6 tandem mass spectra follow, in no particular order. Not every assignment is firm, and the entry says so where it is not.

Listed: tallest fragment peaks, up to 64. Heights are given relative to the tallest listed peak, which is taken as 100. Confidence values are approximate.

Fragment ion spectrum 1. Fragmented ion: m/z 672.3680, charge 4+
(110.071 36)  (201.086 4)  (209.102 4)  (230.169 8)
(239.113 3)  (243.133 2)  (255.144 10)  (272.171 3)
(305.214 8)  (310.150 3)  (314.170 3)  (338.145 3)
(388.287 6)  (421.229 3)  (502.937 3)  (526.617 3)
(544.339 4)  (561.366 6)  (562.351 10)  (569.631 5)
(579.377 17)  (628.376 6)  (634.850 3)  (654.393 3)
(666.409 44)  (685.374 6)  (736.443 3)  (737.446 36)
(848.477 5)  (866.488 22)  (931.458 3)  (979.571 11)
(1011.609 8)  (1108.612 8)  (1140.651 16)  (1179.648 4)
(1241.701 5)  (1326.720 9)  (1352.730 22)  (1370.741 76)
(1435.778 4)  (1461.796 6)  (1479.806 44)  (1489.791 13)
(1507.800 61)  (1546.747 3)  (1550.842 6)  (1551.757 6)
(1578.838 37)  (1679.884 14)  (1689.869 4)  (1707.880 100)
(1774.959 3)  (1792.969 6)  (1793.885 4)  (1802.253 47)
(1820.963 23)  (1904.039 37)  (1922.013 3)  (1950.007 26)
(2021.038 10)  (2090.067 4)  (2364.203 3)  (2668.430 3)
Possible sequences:
  [TMTpro]-Q[Ammonia-loss]K[TMTpro]YEETHAELEASQK[TMTpro]: 70%
Neutral mass: 2685.443 Da
Marked peaks:
immonium H	110.071
int. AE	201.086
int. HA	209.102
int. TH	239.113
int. EL	243.133
intact tag	305.214
int. THA	310.150
int. AEL	314.170
int. HAE	338.145
y2-H2O	561.366
y2-NH3	562.351
y2	579.377
y3	666.409
y4	737.446
y5-H2O	848.477
y5	866.488
y6	979.571
b3	1011.609
y7	1108.612
b4	1140.651
y8	1179.648
b6-H2O	1352.730
b6	1370.741
a7	1479.806
b7-H2O	1489.791
b7	1507.800
a8	1550.842
b8	1578.838
a9	1679.884
b9-H2O	1689.869
b9	1707.880
a10	1792.969
b10	1820.963
a11	1922.013
b11	1950.007
b12	2021.038
b13-H2O	2090.067

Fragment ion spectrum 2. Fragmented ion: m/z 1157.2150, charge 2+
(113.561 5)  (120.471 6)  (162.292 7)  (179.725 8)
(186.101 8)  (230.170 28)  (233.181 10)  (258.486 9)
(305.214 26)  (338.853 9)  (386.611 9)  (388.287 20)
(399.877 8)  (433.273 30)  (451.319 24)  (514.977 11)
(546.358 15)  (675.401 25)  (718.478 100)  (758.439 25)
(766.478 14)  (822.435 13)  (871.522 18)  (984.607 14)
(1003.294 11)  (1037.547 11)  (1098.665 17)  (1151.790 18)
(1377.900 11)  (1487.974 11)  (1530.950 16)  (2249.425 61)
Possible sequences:
  [TMTpro]-QLEM[Oxidation]ILNK[TMTpro]PGLK[TMTpro] via the M+1 peak: 99%
Matched intensity: 53%
Neutral mass: 2312.415 Da (M+1 peak)
Marked peaks:
intact tag	305.214
b1	433.273
y1	451.319
b2	546.358
b3	675.401
y4	718.478
b4-CH4SO	758.439
b4	822.435
b5-CH4SO	871.522
b6-CH4SO	984.607
y7	1377.900
b8-CH4SO	1530.950

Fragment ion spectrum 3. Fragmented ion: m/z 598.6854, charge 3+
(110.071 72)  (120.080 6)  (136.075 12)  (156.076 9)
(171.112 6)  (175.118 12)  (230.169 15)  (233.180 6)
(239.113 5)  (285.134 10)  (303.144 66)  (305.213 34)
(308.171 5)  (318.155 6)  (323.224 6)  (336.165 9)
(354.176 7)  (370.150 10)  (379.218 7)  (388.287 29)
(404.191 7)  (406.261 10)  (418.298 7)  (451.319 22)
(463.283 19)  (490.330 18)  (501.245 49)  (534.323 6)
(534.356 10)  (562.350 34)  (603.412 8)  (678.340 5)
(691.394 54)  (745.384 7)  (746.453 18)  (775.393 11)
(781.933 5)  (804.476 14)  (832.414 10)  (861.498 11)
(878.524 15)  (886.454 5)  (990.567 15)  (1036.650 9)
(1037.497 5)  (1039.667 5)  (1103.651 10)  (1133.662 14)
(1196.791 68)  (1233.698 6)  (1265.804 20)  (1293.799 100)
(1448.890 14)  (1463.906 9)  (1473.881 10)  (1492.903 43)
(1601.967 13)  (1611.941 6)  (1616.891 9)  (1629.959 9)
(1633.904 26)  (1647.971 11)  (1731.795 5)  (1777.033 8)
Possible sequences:
  [TMTpro]-TGVELGK[TMTpro]PTHF: 99%
Matched intensity: 57%
Neutral mass: 1793.034 Da
Marked peaks:
immonium H	110.071
immonium F	120.080
int. LG	171.112
int. TH	239.113
y2-H2O	285.134
y2	303.144
intact tag	305.213
int. PTH-H2O	318.155
int. PTH	336.165
y3	404.191
b1	406.261
b2	463.283
int. GK[TMTpro]	490.330
y4	501.245
a3	534.356
b3	562.350
int. LGK[TMTpro]	603.412
b4	691.394
b9(2+)	746.453
b5	804.476
b6	861.498
y6	990.567
y7	1103.651
a7	1265.804
b7	1293.799
b9-H2O	1473.881
b10-NH3	1611.941

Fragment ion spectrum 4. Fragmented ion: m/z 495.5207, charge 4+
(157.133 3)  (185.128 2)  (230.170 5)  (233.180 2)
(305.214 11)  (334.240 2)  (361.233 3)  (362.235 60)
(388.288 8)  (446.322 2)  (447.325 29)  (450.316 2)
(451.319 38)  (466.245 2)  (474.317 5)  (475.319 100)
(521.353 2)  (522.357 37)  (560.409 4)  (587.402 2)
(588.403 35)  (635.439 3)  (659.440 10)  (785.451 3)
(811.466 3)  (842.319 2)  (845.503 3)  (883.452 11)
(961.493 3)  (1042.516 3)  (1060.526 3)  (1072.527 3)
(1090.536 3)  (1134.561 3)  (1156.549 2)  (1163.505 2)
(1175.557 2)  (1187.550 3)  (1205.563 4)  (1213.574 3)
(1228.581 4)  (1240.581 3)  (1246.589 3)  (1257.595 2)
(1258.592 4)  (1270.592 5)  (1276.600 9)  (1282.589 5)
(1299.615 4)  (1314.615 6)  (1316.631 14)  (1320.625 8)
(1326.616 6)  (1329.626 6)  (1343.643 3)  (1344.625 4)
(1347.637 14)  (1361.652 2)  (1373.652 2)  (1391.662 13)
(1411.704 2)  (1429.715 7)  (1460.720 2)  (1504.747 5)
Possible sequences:
  [TMTpro]-GILAADESTGSIAK[TMTpro], carrying a calcium ion in place of two protons (+37.947 Da) at an undetermined site: 90%
Neutral mass: 1978.054 Da
Marked peaks:
int. LA-CO	157.133
int. LA	185.128
intact tag	305.214
a1	334.240
b1	362.235
a2	447.325
y1	451.319
b2	475.319
y2	522.357
a3	560.409
b3	588.403
y3	635.439
b4	659.440
b6	845.503
y8	1134.561
b10	1257.595
a11	1316.631
y10	1320.625
b11-H2O	1326.616
b11	1344.625
y11-H2O	1373.652
y11	1391.662
y12	1504.747

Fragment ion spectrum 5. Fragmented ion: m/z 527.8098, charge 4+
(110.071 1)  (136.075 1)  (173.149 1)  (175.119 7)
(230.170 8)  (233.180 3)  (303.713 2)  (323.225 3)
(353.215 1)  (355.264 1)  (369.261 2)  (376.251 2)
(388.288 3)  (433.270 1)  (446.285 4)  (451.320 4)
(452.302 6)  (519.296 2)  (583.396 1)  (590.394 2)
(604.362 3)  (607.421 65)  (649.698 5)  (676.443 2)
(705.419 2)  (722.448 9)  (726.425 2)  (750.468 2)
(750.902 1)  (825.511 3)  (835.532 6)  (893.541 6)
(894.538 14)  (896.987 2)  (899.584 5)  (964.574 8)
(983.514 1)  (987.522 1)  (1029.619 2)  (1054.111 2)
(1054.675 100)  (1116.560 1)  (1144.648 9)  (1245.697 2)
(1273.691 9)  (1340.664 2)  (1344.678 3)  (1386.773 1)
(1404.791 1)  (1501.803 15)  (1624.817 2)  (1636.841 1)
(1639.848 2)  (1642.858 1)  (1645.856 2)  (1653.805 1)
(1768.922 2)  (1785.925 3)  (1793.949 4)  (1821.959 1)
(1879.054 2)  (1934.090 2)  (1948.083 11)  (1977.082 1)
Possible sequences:
  [TMTpro]-K[TMTpro]YEDEIN[Deamidated]K[TMTpro]R: 99%
Matched intensity: 38%
Neutral mass: 2107.210 Da
Marked peaks:
immonium Y	136.075
y1	175.119
y3-NH3(2+)	353.215
b1(2+)	369.261
y2-NH3	590.394
y2	607.421
y3-NH3	705.419
y3	722.448
y4	835.532
y5	964.574
b3	1029.619
b4	1144.648
a5	1245.697
b5	1273.691
b6	1386.773
b7	1501.803
b8	1934.090

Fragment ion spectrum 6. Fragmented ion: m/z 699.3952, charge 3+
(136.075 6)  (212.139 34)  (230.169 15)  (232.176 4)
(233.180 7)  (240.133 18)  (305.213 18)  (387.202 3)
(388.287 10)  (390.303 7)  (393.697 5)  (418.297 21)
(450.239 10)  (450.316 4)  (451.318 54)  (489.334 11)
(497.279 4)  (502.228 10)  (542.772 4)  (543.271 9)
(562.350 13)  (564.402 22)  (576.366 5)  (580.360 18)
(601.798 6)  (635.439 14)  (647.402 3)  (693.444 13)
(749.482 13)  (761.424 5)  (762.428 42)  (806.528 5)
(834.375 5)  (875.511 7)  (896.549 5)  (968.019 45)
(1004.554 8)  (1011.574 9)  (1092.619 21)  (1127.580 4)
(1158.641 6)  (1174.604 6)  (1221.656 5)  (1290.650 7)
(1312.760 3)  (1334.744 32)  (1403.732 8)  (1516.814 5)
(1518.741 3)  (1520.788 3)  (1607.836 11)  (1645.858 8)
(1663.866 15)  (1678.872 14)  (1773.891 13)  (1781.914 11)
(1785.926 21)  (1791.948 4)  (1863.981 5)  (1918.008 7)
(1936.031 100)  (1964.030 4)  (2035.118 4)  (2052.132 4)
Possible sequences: unidentified
Neutral mass: 2095.164 Da

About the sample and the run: The sample material stems from Mus musculus. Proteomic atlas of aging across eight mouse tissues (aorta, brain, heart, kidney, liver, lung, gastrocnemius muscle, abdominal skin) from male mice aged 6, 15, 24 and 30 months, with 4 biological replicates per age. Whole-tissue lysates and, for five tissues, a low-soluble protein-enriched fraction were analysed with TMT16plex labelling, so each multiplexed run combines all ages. Cleavage enzyme: trypsin. Measurements were performed with Orbitrap Fusion Lumos as the instrument.